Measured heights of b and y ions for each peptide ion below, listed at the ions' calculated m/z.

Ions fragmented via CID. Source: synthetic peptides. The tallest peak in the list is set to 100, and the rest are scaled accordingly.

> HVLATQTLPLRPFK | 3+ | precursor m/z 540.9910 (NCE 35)
196.121;0.1 [y3^2+] 211.132;1.2 [b4^2+] 237.135;11.3 [b2] 261.655;0.5 [b5^2+] 274.171;0.5 [y4^2+] 294.181;1.5 [y2] 325.685;2.2 [b6^2+] 350.219;2.5 [b3]
376.208;11.3 [b7^2+] 379.240;33.8 [y6^2+] 391.234;4.3 [y3] 421.256;5.4 [b4] 432.751;1.5 [b8^2+] 435.782;6.8 [y7^2+] 481.277;2.3 [b9^2+] 486.305;5.3 [y8^2+]
522.303;41.0 [b5] 547.335;1.6 [y4] 550.335;0.5 [y9^2+] 600.859;6.9 [y10^2+] 615.870;8.7 [b11^2+] 636.377;8.7 [y11^2+] 650.362;11.5 [b6] 660.419;5.2 [y5]
664.396;2.8 [b12^2+] 692.919;90.1 [y12^2+] 737.930;7.0 [b13^2+] 742.453;23.5 [y13^2+] 751.410;23.6 [b7] 757.472;100.0 [y6] 864.494;6.4 [b8] 870.556;4.7 [y7]
971.604;3.7 [y8] 1200.710;0.2 [y10]

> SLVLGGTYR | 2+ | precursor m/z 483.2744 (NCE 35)
175.119;0.9 [y1] 201.123;30.1 [b2] 277.140;0.3 [y5^2+] 300.192;49.1 [b3] 338.182;2.9 [y2] 383.216;26.3 [y7^2+] 413.276;49.8 [b4] 439.230;3.4 [y3]
470.297;16.1 [b5] 496.251;24.1 [y4] 527.319;2.5 [b6] 553.273;100.0 [y5] 628.366;1.9 [b7] 666.357;75.0 [y6] 765.425;53.4 [y7] 791.430;1.0 [b8]
878.509;0.1 [y8]

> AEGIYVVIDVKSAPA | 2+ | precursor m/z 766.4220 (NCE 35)
258.108;1.5 [b3] 258.145;1.5 [y3] 344.187;0.7 [y7^2+] 345.177;1.1 [y4] 371.193;1.9 [b4] 450.263;1.5 [y9^2+] 473.272;6.2 [y5] 534.256;2.6 [b5]
572.340;6.9 [y6] 581.329;1.6 [y11^2+] 594.337;11.4 [b11^2+] 633.324;8.7 [b6] 666.382;13.3 [y13^2+] 673.372;10.0 [b13^2+] 687.367;23.6 [y7] 721.898;100.0 [b14^2+]
730.903;37.9 [y14^2+] 732.393;10.2 [b7] 800.451;5.9 [y8] 845.477;6.4 [b8] 899.520;10.5 [y9] 960.504;11.3 [b9] 998.588;6.5 [y10] 1059.572;6.3 [b10]
1161.651;5.2 [y11] 1187.667;1.9 [b11] 1274.699;1.0 [b12] 1274.735;1.0 [y12] 1331.757;0.9 [y13] 1345.736;27.6 [b13]

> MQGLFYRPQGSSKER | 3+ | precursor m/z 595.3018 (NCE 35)
175.119;0.3 [y1] 260.106;6.5 [b2] 260.148;6.5 [y4^2+] 304.162;0.1 [y2] 317.128;3.7 [b3] 332.175;0.3 [y6^2+] 396.204;0.3 [y7^2+] 430.212;2.5 [b4]
432.257;0.1 [y3] 444.730;1.1 [y8^2+] 497.252;0.3 [b8^2+] 519.289;2.7 [y4] 522.781;4.2 [y9^2+] 561.282;0.6 [b9^2+] 577.280;2.5 [b5] 589.792;0.5 [b10^2+]
604.313;10.0 [y10^2+] 633.308;0.2 [b11^2+] 663.342;0.6 [y6] 676.824;0.1 [b12^2+] 677.847;34.4 [y11^2+] 734.389;6.9 [y12^2+] 740.344;0.5 [b6] 762.900;100.0 [y13^2+]
791.401;0.4 [y7] 805.393;1.0 [b14^2+] 826.929;9.0 [y14^2+] 888.453;1.4 [y8] 896.445;0.2 [b7] 1044.554;0.1 [y9] 1121.556;0.1 [b9] 1352.642;0.1 [b12]

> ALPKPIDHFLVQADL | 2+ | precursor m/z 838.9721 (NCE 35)
247.129;0.6 [y2] 282.181;0.3 [b3] 318.166;0.4 [y3] 368.224;0.5 [b7^2+] 410.276;1.0 [b4] 436.753;3.5 [b8^2+] 446.225;9.6 [y4] 507.329;0.3 [b5]
510.287;7.5 [b9^2+] 529.269;0.4 [y9^2+] 545.293;5.3 [y5] 566.829;9.2 [b10^2+] 616.364;11.1 [b11^2+] 620.413;1.6 [b6] 634.338;0.7 [y11^2+] 658.377;3.3 [y6]
680.393;38.5 [b12^2+] 698.385;0.9 [y12^2+] 715.911;49.0 [b13^2+] 735.440;7.8 [b7] 746.912;85.6 [y13^2+] 773.425;100.0 [b14^2+] 803.454;3.5 [y14^2+] 805.445;3.2 [y7]
872.499;5.7 [b8] 942.504;11.3 [y8] 1019.567;8.6 [b9] 1057.531;3.8 [y9] 1132.651;16.3 [b10] 1170.615;0.3 [y10] 1231.720;34.2 [b11] 1267.668;21.4 [y11]
1359.778;1.0 [b12] 1395.763;1.1 [y12] 1430.815;0.2 [b13] 1492.816;2.6 [y13] 1545.842;0.1 [b14]

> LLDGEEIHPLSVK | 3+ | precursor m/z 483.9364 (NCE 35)
147.113;0.1 [y1] 227.175;8.1 [b2] 246.181;0.2 [y2] 272.179;0.2 [y5^2+] 333.213;0.5 [y3] 340.708;0.3 [y6^2+] 342.202;1.3 [b3] 397.250;1.6 [y7^2+]
399.224;0.2 [b4] 446.297;0.5 [y4] 454.230;0.5 [b8^2+] 461.771;1.0 [y8^2+] 526.293;0.5 [y9^2+] 528.266;0.2 [b5] 543.350;1.2 [y5] 554.803;6.3 [y10^2+]
559.298;0.1 [b10^2+] 602.814;0.2 [b11^2+] 612.317;100.0 [y11^2+] 652.348;0.3 [b12^2+] 657.309;0.4 [b6] 668.859;6.3 [y12^2+] 680.409;1.0 [y6] 770.393;0.1 [b7]
793.493;0.2 [y7] 922.536;0.1 [y8] 1004.505;0.1 [b9]

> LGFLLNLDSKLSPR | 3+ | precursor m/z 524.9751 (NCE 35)
171.113;4.7 [b2] 175.119;2.0 [y1] 180.106;0.1 [y3^2+] 272.172;2.3 [y2] 300.695;0.7 [y5^2+] 318.181;18.9 [b3] 344.211;26.0 [y6^2+] 359.204;6.9 [y3]
401.725;15.7 [y7^2+] 431.265;15.6 [b4] 458.267;18.8 [y8^2+] 472.288;11.8 [y4] 515.288;85.1 [y9^2+] 544.349;10.7 [b5] 551.319;6.8 [b10^2+] 571.830;79.7 [y10^2+]
600.383;1.4 [y5] 607.861;3.5 [b11^2+] 628.372;72.1 [y11^2+] 651.377;1.6 [b12^2+] 658.392;4.1 [b6] 687.415;3.0 [y6] 699.903;4.7 [b13^2+] 701.906;100.0 [y12^2+]
730.417;96.8 [y13^2+] 771.476;3.1 [b7] 802.442;1.8 [y7] 886.503;7.8 [b8] 915.526;0.2 [y8] 973.535;0.4 [b9] 1029.569;0.3 [y9] 1101.630;1.1 [b10]
1142.653;0.2 [y10] 1255.737;0.1 [y11]

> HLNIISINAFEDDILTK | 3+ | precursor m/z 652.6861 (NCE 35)
248.160;8.5 [y2] 251.150;1.1 [b2] 295.181;0.4 [y5^2+] 296.184;1.3 [b5^2+] 339.700;2.0 [b6^2+] 352.695;0.9 [y6^2+] 361.245;10.0 [y3] 365.193;1.0 [b3]
396.242;5.7 [b7^2+] 417.216;1.7 [y7^2+] 453.264;16.0 [b8^2+] 474.329;6.5 [y4] 478.277;5.6 [b4] 488.782;100.0 [b9^2+] 490.750;21.9 [y8^2+] 526.269;8.9 [y9^2+]
562.317;16.5 [b10^2+] 583.290;17.4 [y10^2+] 589.356;7.5 [y5] 591.361;18.0 [b5] 626.838;16.4 [b11^2+] 639.832;8.0 [y11^2+] 678.393;7.9 [b6] 683.348;4.0 [y12^2+]
684.351;3.5 [b12^2+] 704.383;19.8 [y6] 739.891;1.2 [y13^2+] 791.477;12.5 [b7] 796.432;1.2 [y14^2+] 798.407;25.1 [b14^2+] 833.425;36.0 [y7] 853.454;5.3 [y15^2+]
854.949;28.8 [b15^2+] 905.473;28.1 [b16^2+] 905.520;28.1 [b8] 976.557;17.0 [b9] 980.494;35.0 [y8] 1051.531;8.5 [y9] 1123.626;0.8 [b10] 1165.573;6.9 [y10]
1365.690;0.4 [y12] 1482.722;0.1 [b13]

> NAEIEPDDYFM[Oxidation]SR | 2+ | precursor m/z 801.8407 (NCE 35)
262.151;1.1 [y2] 315.130;13.8 [b3] 409.186;3.1 [y3] 428.214;11.4 [b4] 475.190;0.1 [y7^2+] 523.716;5.9 [y8^2+] 556.255;4.7 [y4] 557.257;23.1 [b5]
588.237;1.2 [y9^2+] 644.779;0.7 [y10^2+] 654.309;0.8 [b6] 709.301;7.2 [y11^2+] 719.318;3.9 [y5] 744.819;1.6 [y12^2+] 769.336;1.8 [b7] 834.345;2.8 [y6]
884.363;1.3 [b8] 949.372;1.7 [y7] 1046.425;100.0 [y8] 1047.427;50.9 [b9] 1175.467;40.2 [y9] 1194.495;1.3 [b10] 1288.551;16.1 [y10] 1341.530;1.0 [b11]
1417.594;1.6 [y11] 1428.562;0.3 [b12] 1488.631;0.1 [y12]

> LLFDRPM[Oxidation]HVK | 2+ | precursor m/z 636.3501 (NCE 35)
227.175;7.4 [b2] 246.181;5.3 [y2] 314.168;1.8 [y5^2+] 323.190;0.5 [b5^2+] 371.716;0.7 [b6^2+] 374.244;3.1 [b3] 383.240;4.1 [y3] 392.218;11.5 [y6^2+]
445.234;1.7 [b7^2+] 449.732;2.6 [y7^2+] 489.271;15.3 [b4] 513.763;35.8 [b8^2+] 523.266;15.0 [y8^2+] 530.276;2.9 [y4] 563.297;56.3 [b9^2+] 579.808;10.4 [y9^2+]
627.328;100.0 [y5] 645.372;5.3 [b5] 742.425;1.3 [b6] 783.429;22.6 [y6] 889.460;4.9 [b7] 898.456;2.5 [y7] 1026.519;11.9 [b8] 1045.525;4.9 [y8]
1125.587;10.6 [b9] 1158.609;0.2 [y9]

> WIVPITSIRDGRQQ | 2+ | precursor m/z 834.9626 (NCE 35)
275.135;0.8 [y2] 300.171;13.3 [b2] 399.239;5.0 [b3] 431.236;0.9 [y3] 480.254;1.2 [y8^2+] 488.258;64.1 [y4] 496.292;0.6 [b4] 530.778;2.1 [y9^2+]
587.320;1.7 [y10^2+] 591.338;0.8 [b10^2+] 603.284;11.8 [y5] 609.376;1.7 [b5] 635.847;53.2 [y11^2+] 685.381;16.1 [y12^2+] 697.899;27.7 [b12^2+] 710.424;1.6 [b6]
741.923;6.4 [y13^2+] 759.386;1.3 [y6] 761.928;25.0 [b13^2+] 797.456;2.5 [b7] 872.470;1.4 [y7] 910.540;0.6 [b8] 959.502;1.6 [y8] 1060.549;1.7 [y9]
1066.641;8.4 [b9] 1173.633;0.8 [y10] 1181.668;100.0 [b10] 1238.689;1.1 [b11] 1270.686;7.9 [y11] 1369.755;1.0 [y12] 1394.790;1.6 [b12] 1482.839;0.1 [y13]
1522.849;1.3 [b13]

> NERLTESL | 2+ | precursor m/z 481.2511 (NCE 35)
132.102;0.1 [y1] 219.134;57.6 [y2] 244.093;8.7 [b2] 257.143;0.2 [b4^2+] 307.666;0.7 [b5^2+] 348.177;15.0 [y3] 359.708;0.4 [y6^2+] 372.188;7.8 [b6^2+]
400.194;12.7 [b3] 415.704;68.1 [b7^2+] 424.230;2.1 [y7^2+] 449.224;23.0 [y4] 513.278;24.8 [b4] 562.308;9.1 [y5] 614.326;44.9 [b5] 718.409;24.2 [y6]
743.368;100.0 [b6] 830.400;41.6 [b7] 847.452;1.1 [y7]

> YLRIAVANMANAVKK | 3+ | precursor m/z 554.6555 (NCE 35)
187.642;0.4 [y3^2+] 217.132;4.8 [b3^2+] 223.160;2.2 [y4^2+] 275.208;10.2 [y2] 277.155;4.3 [b2] 280.182;3.9 [y5^2+] 309.192;4.2 [b5^2+] 315.700;7.4 [y6^2+]
358.726;8.7 [b6^2+] 374.276;12.4 [y3] 381.221;16.8 [y7^2+] 433.256;9.5 [b3] 438.242;33.8 [y8^2+] 445.313;14.8 [y4] 451.266;25.1 [b8^2+] 473.761;62.5 [y9^2+]
516.787;30.1 [b9^2+] 523.295;47.1 [y10^2+] 546.340;28.1 [b4] 559.356;12.4 [y5] 609.327;13.5 [b11^2+] 615.355;12.0 [y12^2+] 617.377;34.2 [b5] 630.393;100.0 [y6]
644.845;29.7 [b12^2+] 693.406;16.0 [y13^2+] 694.379;16.3 [b13^2+] 716.445;75.8 [b6] 749.948;14.3 [y14^2+] 758.427;34.3 [b14^2+] 761.434;38.8 [y7] 787.482;44.5 [b7]
875.477;29.3 [y8] 901.525;52.2 [b8] 946.514;10.3 [y9] 1032.566;5.6 [b9] 1045.582;0.3 [y10] 1103.603;3.6 [b10] 1116.619;0.3 [y11] 1217.646;0.4 [b11]
1288.683;0.5 [b12] 1387.751;3.2 [b13]

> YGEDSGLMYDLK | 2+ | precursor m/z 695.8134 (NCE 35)
221.092;14.5 [b2] 260.197;37.1 [y2] 350.135;20.7 [b3] 375.224;30.0 [y3] 420.220;2.0 [y7^2+] 463.736;1.5 [y8^2+] 465.162;45.9 [b4] 521.250;1.4 [y9^2+]
538.287;80.9 [y4] 552.194;21.4 [b5] 585.771;8.3 [y10^2+] 609.215;6.7 [b6] 614.282;3.9 [y11^2+] 669.328;98.9 [y5] 722.299;21.5 [b7] 782.412;26.9 [y6]
839.433;95.1 [y7] 853.340;27.9 [b8] 926.465;100.0 [y8] 1016.403;20.1 [b9] 1041.492;89.1 [y9] 1131.430;61.1 [b10] 1170.535;27.1 [y10] 1227.556;33.9 [y11]
1244.514;14.8 [b11]